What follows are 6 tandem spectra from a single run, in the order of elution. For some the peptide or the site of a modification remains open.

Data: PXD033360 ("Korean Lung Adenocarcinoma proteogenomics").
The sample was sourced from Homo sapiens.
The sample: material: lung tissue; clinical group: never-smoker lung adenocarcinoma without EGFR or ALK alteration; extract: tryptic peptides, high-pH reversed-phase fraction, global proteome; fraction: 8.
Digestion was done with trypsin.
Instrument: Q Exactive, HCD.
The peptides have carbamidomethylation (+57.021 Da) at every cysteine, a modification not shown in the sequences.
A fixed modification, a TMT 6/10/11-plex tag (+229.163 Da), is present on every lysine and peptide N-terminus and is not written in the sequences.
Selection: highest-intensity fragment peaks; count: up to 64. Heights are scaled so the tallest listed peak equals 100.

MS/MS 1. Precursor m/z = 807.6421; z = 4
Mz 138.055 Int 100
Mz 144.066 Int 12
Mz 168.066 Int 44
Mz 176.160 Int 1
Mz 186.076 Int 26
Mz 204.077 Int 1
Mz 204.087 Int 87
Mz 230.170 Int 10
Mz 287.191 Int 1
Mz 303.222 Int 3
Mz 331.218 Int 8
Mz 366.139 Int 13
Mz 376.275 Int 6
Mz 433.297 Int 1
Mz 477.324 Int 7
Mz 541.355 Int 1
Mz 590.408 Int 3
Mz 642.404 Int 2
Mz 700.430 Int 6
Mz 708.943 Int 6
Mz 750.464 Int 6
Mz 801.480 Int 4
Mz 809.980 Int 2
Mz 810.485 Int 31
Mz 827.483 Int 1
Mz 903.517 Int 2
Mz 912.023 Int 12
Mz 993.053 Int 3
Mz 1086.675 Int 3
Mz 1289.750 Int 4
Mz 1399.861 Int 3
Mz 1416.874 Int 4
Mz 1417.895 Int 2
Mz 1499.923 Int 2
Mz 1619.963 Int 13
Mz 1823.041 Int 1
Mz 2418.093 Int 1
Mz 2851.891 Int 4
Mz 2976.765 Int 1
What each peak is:
- ox HexNAc fragment, 138.055
- ox HexNAc fragment, 144.066
- ox HexNAc-2H2O, 168.066
- ox HexNAc-H2O, 186.076
- ox HexNAc, 204.087
- tag ion, 230.170
- y3-17^2+, 287.191
- a1, 303.222
- b1, 331.218
- ox HexHexNAc, 366.139
- y1, 376.275
- y2, 477.324
- b3, 541.355
- y3, 590.408
- b4, 642.404
- Y0^2+, 708.943
- Y1^2+, 810.485
- b6, 827.483
- Y2^2+, 912.023
- Y3^2+, 993.053
- y8, 1086.675
- Y0, 1416.874
- Y1, 1619.963
- Y2, 1823.041
Match: TPLTANITK with an N-glycan of about 1810 Da, composition not settled, taking the precursor as the M+1 isotope peak
How sure: 90%
Runners-up: nothing close

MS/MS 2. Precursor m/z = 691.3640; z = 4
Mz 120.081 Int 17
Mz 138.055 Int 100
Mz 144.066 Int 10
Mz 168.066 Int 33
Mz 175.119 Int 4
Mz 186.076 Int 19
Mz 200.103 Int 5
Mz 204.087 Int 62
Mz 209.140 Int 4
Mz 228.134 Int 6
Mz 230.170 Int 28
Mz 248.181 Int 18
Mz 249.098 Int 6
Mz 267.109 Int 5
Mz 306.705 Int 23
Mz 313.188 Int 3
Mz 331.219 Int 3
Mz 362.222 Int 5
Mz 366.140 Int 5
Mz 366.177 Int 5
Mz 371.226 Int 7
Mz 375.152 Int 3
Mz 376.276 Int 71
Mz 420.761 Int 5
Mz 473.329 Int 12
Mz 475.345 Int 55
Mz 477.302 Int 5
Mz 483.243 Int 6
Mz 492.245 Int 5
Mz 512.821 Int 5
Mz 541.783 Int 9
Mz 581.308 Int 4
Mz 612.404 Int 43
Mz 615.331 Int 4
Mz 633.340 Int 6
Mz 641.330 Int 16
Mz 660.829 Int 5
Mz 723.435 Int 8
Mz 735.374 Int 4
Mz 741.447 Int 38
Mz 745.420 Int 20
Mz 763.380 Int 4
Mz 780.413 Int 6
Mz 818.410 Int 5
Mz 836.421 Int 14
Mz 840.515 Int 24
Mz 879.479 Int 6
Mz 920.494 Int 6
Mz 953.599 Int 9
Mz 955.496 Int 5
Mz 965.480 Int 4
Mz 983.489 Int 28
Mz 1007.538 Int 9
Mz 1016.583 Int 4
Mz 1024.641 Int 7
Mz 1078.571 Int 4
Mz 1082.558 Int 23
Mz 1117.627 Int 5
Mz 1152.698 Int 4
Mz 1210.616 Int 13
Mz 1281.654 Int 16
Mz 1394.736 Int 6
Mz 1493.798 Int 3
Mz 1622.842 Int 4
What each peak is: none
Match: none found

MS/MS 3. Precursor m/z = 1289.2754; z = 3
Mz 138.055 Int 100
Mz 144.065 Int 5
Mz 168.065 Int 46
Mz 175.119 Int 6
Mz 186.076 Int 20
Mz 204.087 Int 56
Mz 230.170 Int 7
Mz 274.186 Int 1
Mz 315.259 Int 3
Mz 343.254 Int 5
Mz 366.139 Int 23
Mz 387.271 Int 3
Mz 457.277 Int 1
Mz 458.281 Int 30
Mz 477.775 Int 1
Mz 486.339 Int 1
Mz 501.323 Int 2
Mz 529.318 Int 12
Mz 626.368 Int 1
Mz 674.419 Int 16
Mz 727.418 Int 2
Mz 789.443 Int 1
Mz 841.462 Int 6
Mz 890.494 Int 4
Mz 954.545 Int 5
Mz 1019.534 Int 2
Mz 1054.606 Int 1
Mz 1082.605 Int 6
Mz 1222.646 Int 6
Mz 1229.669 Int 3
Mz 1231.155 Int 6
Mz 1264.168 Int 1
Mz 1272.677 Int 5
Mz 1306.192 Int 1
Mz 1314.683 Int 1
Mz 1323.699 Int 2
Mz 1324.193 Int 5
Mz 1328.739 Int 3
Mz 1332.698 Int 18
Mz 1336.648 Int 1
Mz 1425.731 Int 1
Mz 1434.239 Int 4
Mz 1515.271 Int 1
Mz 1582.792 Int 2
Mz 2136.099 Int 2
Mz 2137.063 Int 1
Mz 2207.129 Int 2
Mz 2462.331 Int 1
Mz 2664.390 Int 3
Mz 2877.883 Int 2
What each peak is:
- ox HexNAc fragment, 138.055
- ox HexNAc fragment, 144.065
- ox HexNAc-2H2O, 168.065
- y1, 175.119
- ox HexNAc-H2O, 186.076
- ox HexNAc, 204.087
- tag ion, 230.170
- y2, 274.186
- a1, 315.259
- b1, 343.254
- ox HexHexNAc, 366.139
- y3, 387.271
- b2, 458.281
- y4, 486.339
- a3, 501.323
- b3, 529.318
- b4, 626.368
- y6, 674.419
- b5, 727.418
- y7, 789.443
- b6, 841.462
- y8, 890.494
- b7, 954.545
- y9, 1019.534
- a8, 1054.606
- b8, 1082.605
- b9, 1229.669
- Y0^2+, 1231.155
- b10, 1328.739
- Y1^2+, 1332.698
- Y2^2+, 1434.239
- Y3^2+, 1515.271
- Y1, 2664.390
Match: LDAPTNLQFVNETDSTVLVR, glycosylated (about 1403 Da of glycan, composition uncertain), taking the precursor as the M+1 isotope peak
How sure: 90%
Runners-up: nothing close

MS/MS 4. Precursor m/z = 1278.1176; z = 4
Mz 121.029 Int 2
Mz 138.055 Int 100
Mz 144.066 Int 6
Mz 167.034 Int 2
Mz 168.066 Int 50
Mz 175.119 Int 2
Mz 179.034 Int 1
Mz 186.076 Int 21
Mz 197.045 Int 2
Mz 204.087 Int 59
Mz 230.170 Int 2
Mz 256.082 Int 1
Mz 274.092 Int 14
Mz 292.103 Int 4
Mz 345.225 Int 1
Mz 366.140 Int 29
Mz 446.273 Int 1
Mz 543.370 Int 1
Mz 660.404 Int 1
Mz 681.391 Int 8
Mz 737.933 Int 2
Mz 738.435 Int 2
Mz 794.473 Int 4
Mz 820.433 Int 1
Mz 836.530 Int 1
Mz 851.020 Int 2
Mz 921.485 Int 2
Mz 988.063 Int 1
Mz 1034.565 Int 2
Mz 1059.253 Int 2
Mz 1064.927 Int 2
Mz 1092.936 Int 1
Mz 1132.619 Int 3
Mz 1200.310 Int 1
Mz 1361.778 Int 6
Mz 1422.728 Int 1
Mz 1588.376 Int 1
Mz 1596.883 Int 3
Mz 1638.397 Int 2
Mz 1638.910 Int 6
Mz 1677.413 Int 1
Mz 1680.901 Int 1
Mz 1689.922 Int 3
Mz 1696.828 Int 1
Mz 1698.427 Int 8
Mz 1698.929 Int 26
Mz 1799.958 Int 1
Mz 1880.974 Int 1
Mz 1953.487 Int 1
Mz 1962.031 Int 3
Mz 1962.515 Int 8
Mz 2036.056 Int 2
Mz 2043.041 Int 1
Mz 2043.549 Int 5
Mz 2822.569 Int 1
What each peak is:
- ox HexNAc fragment, 138.055
- ox HexNAc fragment, 144.066
- ox HexNAc-2H2O, 168.066
- y1, 175.119
- ox HexNAc-H2O, 186.076
- ox HexNAc, 204.087
- tag ion, 230.170
- y3, 345.225
- ox HexHexNAc, 366.140
- y4, 446.273
- b3, 543.370
- y6, 660.404
- b10^2+, 681.391
- b11^2+, 737.933
- b11^2+ isotope, 738.435
- b12^2+, 794.473
- y7, 820.433
- b5, 836.530
- b13^2+, 851.020
- y8, 921.485
- y9, 1034.565
- Y0^3+, 1064.927
- Y1^3+, 1132.619
- Y2^3+, 1200.310
- b10, 1361.778
- Y0^2+, 1596.883
- Y1^2+, 1698.427
- Y1^2+ isotope, 1698.929
- Y2^2+, 1799.958
- Y4^2+, 1962.031
- Y5^2+, 2043.041
- Y5^2+ isotope, 2043.549
Match: LSLHRPALEDLLLGSEANLTCTLTGLR, glycosylated (about 1915 Da of glycan, composition uncertain), taking the precursor as the M+2 isotope peak
How sure: 90%
Runners-up: nothing close

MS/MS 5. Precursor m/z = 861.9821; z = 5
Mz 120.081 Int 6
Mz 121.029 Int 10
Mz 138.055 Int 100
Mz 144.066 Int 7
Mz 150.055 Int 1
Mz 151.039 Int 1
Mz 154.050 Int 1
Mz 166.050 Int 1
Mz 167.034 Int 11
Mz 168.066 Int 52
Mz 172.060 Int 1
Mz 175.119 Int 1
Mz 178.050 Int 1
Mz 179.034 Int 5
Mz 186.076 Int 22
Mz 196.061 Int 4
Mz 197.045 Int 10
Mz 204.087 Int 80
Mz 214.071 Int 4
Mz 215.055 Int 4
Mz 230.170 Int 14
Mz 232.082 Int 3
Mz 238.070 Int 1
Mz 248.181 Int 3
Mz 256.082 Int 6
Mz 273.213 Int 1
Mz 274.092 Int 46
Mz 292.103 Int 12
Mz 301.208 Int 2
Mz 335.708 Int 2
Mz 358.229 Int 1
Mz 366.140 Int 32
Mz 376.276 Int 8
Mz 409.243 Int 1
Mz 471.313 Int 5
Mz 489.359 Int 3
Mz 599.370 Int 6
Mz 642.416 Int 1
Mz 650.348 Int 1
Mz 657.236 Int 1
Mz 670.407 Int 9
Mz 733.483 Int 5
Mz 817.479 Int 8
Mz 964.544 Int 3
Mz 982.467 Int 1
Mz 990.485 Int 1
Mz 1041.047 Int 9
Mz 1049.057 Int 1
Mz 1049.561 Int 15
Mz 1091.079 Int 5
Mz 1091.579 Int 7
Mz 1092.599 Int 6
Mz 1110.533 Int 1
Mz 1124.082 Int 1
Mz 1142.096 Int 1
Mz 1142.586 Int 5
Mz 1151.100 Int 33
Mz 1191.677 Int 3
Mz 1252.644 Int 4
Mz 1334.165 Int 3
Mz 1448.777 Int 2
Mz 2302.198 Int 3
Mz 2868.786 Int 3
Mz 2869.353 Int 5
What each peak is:
- immonium F, 120.081
- ox HexNAc fragment, 138.055
- ox HexNAc fragment, 144.066
- ox HexNAc-2H2O, 168.066
- ox HexNAc-H2O, 186.076
- ox HexNAc, 204.087
- tag ion, 230.170
- a1, 273.213
- ox NeuAc-H2O, 274.092
- ox NeuAc, 292.103
- b1, 301.208
- b2, 358.229
- ox HexHexNAc, 366.140
- y1, 376.276
- b3, 471.313
- b4, 599.370
- a5, 642.416
- y3, 650.348
- ox HexHexNAcNeuAc, 657.236
- b5, 670.407
- b6, 817.479
- b7, 964.544
- Y0^2+, 1049.561
- b8, 1092.599
- Y1^2+, 1151.100
- b9, 1191.677
- Y2^2+, 1252.644
- b11, 1448.777
Match: AGLQAFFQVQECNK with an N-glycan of about 2206 Da, composition not settled, taking the precursor as the M+2 isotope peak
How sure: 90%
Runners-up: nothing close

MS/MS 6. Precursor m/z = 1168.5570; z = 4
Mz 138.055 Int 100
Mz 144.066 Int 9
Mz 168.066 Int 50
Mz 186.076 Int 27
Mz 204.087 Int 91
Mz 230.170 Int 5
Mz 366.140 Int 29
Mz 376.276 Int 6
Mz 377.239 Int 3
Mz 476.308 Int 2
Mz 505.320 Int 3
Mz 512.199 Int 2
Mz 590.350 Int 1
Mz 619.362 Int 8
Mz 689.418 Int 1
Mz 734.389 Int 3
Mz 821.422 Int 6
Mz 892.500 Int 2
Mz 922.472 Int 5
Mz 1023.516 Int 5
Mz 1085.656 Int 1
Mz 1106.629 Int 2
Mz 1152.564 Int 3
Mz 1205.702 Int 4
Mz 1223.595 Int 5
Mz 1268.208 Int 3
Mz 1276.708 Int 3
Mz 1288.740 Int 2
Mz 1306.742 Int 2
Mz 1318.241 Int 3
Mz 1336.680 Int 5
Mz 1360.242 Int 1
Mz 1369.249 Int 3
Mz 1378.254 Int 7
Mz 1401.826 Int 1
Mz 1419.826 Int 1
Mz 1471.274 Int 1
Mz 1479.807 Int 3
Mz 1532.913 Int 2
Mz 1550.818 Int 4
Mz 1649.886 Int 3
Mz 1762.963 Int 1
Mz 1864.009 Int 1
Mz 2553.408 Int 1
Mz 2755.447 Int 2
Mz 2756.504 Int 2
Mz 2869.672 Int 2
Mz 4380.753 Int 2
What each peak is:
- ox HexNAc fragment, 138.055
- ox HexNAc fragment, 144.066
- ox HexNAc-2H2O, 168.066
- ox HexNAc-H2O, 186.076
- ox HexNAc, 204.087
- tag ion, 230.170
- ox HexHexNAc, 366.140
- y1, 376.276
- b1, 377.239
- b2, 476.308
- y2, 505.320
- ox HexHexNAcFuc, 512.199
- b3, 590.350
- y3, 619.362
- b4, 689.418
- y4, 734.389
- y5, 821.422
- y6, 922.472
- y7, 1023.516
- b8-18, 1085.656
- y8, 1152.564
- y9, 1223.595
- Y0^2+, 1276.708
- y10, 1336.680
- Y1^2+, 1378.254
- Y2^2+, 1479.807
- y12, 1550.818
- y13, 1649.886
- y14, 1762.963
- y15, 1864.009
Match: FVNVTIVTILAETTSDNEK, glycosylated (about 2118 Da of glycan, composition uncertain), taking the precursor as the M+1 isotope peak
How sure: 90%
Runners-up: nothing close